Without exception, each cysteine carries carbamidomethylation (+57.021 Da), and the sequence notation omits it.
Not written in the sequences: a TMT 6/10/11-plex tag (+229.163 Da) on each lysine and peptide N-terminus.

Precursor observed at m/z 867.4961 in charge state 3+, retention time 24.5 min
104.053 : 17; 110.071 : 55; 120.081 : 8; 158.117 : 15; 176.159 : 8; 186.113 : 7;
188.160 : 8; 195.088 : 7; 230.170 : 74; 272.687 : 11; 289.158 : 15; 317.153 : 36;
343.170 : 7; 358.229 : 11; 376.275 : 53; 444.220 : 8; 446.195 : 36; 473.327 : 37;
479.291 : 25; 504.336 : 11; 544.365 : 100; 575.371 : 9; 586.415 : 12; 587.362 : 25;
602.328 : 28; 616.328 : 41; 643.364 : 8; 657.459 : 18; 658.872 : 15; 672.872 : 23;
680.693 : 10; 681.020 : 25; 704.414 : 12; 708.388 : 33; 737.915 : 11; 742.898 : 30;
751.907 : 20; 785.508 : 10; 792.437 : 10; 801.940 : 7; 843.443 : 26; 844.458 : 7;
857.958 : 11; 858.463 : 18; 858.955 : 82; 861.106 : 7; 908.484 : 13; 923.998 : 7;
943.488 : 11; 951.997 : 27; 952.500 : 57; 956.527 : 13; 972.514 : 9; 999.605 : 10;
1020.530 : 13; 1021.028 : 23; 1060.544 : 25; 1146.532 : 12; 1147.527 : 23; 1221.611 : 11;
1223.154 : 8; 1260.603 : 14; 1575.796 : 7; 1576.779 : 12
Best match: AKPSDNCIASVDVQLPAK (confident)
Modified residues: only the fixed ones
Formula: C105[13C]12H197N26[15N]3O34S
Theoretical neutral mass: 2599.4612 Da
Intensity explained: 41%
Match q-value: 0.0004
Protein: Amine oxidase (AOC3, A0A1D5PTV1)
Measured neutral mass: 2599.466 Da
Fragment assignments: 230.170 = tag ion | 272.687 = y3(2+) | 376.275 = y1 | 479.291 = b5(2+) | 544.365 = y3 | 616.328 = b7(2+) | 672.872 = b8(2+) | 708.388 = b9(2+) | 742.898 = b10-H2O(2+) | 751.907 = b10(2+) | 785.508 = y5 | 792.437 = b11-H2O(2+) | 858.955 = b12(2+) | 908.484 = b13(2+) | 972.514 = b14(2+) | 999.605 = y7

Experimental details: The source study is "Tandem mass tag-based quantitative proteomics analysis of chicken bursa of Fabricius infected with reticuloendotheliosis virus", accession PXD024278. Sample source (organism): Gallus gallus. Experimental condition: strain: specific-pathogen-free chicken; material: bursa of Fabricius; fraction: 5. Protein cleavage by trypsin. Instrument used: Q Exactive Plus. Fragmentation used: HCD.